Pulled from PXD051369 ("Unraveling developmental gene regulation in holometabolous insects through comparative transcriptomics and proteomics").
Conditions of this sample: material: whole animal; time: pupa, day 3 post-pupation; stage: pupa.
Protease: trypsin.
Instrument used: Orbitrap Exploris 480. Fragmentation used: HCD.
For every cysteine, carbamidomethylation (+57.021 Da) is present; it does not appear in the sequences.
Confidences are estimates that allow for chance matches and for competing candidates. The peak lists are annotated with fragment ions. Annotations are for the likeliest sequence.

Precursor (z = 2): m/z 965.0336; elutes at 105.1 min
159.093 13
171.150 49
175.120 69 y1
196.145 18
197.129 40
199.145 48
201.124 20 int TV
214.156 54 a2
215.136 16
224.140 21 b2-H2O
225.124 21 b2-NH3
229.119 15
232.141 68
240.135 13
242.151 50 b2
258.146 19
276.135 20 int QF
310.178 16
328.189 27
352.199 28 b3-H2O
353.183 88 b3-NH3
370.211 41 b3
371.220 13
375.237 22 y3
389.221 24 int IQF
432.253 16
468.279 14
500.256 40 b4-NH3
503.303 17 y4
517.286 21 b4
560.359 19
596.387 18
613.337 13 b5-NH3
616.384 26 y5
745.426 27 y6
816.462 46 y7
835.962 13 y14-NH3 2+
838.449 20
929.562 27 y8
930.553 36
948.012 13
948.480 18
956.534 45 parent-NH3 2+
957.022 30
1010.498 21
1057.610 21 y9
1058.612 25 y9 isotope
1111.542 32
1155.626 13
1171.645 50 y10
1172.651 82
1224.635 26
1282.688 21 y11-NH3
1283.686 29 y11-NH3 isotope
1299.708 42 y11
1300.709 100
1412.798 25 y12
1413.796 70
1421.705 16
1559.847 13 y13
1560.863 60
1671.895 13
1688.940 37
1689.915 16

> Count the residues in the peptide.
It has 16 residues.

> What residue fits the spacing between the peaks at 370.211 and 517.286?
A gap of 147.075 fits phenylalanine (F), residue mass 147.068.

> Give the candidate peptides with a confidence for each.
QIQFLQNQLAELQTVR (confidence 0.99)